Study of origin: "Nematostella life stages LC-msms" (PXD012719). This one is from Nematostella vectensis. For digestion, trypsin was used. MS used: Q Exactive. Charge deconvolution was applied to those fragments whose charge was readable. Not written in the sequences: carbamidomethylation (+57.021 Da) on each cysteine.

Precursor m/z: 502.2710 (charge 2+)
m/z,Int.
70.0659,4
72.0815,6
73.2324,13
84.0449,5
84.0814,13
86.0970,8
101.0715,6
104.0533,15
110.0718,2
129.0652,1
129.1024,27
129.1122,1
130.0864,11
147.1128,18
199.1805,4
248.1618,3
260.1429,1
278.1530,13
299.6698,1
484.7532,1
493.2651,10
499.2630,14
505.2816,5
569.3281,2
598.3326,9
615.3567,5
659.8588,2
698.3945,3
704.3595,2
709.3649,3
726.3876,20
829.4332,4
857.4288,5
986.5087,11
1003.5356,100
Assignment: QRVDVQMK
ID confidence: confident, 98%
Bonds covered: 4 of 7 | Protein match: Vitellogenin (NEMVEDRAFT_v1g205229, A7S177) | Location: 535-542 | Measured neutral mass: 1002.527 Da | Residues whose order the peaks leave open: Q1-D4
Annotated peaks:
V immonium: 72.0815
Q-NH3 immonium: 84.0449
K-NH3 immonium: 84.0814
a1: 101.0715
M immonium: 104.0533
y1-H2O: 129.1024
R immonium: 129.1122
y1-NH3: 130.0864
y1: 147.1128
y2-H2O: 260.1429
y2: 278.1530
b5²⁺: 299.6698
p-H2O²⁺: 493.2651
b4: 499.2630
y4: 505.2816
b5: 598.3326
a6: 698.3945
b6-NH3: 709.3649
b6: 726.3876
a7: 829.4332
b7: 857.4288
p: 1003.5356